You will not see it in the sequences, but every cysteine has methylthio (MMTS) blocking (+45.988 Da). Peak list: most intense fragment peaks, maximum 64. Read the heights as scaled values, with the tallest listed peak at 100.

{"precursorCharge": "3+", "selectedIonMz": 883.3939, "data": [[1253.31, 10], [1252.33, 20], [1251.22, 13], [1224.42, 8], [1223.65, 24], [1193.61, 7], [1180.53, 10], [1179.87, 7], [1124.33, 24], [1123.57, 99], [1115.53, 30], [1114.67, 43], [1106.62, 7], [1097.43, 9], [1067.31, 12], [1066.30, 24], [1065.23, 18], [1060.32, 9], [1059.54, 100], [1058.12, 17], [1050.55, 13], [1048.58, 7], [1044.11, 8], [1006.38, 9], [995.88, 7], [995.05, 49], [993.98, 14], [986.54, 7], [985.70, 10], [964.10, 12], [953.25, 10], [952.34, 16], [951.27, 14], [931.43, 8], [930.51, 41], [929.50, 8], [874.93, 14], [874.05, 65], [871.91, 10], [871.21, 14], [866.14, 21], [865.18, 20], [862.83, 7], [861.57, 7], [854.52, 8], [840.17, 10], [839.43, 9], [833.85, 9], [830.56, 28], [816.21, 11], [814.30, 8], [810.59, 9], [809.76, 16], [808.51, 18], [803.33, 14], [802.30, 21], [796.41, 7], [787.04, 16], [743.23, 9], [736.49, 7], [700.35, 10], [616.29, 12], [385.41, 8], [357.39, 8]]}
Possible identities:
1. SDSIQEELSSTYDDSHLCHPLII, fairly confident, 90%
Calculated mass: 2647.1782 Da; Precursor mass error: -6.9 ppm; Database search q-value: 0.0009; Species: Bemisia tabaci; Neutral mass: 2647.160 Da; Order taken from the database: S1-D2, Y12-D13, D14-H16, L17-H19, P20-L21
Fragment assignments: 854.52 = y7, 1193.61 = y10, 736.49 = y12²⁺, 787.04 = y13²⁺, 830.56 = y14²⁺, 874.05 = y15²⁺, 930.51 = y16²⁺, 995.05 = y17²⁺, 1059.54 = y18²⁺, 1123.57 = y19²⁺, 1180.53 = y20²⁺, 1223.65 = y21²⁺, 816.21 = y21³⁺, 1097.43 = b19²⁺, 802.30 = b21³⁺, 1114.67 = y19-H2O²⁺, 1048.58 = a10

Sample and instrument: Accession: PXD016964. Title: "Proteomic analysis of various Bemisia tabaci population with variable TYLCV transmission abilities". The sample was taken from Bemisia tabaci. Whole-body proteomes of nine laboratory-reared whitefly populations from two cryptic species (MEAM1 and MED) differing in their ability to transmit Tomato yellow leaf curl virus were compared. The aim was to find insect and bacterial symbiont proteins associated with efficient virus transmission, with three biological and three technical replicates per population. The sample: material: whole adult insects; medium: cotton seedlings. Digest: trypsin. The spectra were recorded on LTQ Orbitrap Velos. Expect fragment mass errors of up to 0.5 m/z.